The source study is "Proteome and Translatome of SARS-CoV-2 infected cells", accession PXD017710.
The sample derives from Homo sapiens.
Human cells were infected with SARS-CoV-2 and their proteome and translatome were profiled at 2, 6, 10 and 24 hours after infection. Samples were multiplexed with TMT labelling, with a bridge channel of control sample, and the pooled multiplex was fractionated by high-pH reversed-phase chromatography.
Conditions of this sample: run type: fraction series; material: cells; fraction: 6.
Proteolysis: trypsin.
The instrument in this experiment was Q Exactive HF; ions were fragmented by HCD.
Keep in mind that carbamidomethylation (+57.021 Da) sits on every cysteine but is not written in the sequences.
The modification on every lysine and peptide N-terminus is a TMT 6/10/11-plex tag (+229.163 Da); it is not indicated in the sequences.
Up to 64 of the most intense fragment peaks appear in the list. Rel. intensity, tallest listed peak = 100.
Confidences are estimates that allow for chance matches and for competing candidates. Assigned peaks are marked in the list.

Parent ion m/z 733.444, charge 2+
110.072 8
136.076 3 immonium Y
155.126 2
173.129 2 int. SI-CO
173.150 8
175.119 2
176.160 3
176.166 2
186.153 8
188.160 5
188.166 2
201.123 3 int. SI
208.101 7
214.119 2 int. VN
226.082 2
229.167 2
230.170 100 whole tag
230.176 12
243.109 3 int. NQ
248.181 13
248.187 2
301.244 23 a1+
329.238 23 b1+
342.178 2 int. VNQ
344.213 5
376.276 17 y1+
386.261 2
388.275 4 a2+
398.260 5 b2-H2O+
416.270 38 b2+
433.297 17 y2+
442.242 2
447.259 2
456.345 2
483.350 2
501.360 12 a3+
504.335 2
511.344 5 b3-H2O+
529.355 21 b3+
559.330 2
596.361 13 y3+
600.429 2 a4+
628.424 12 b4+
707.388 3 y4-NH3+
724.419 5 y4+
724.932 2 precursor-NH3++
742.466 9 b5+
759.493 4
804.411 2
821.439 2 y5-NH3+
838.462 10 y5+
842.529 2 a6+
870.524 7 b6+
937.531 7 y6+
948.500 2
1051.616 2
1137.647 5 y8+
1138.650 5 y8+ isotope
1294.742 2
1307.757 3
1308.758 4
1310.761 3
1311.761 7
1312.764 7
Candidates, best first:
* VSIVNQYGK 0.99
Modifications: only the fixed ones
Chemical formula: C61[13C]8H114N14[15N]2O18
Calculated monoisotopic mass: 1464.8706 Da
Matched intensity: 74%
Source protein: RNA exonuclease 4 (REXO4, Q9GZR2)
Location: 265-273
Taxon: Homo sapiens
Order taken from the database: none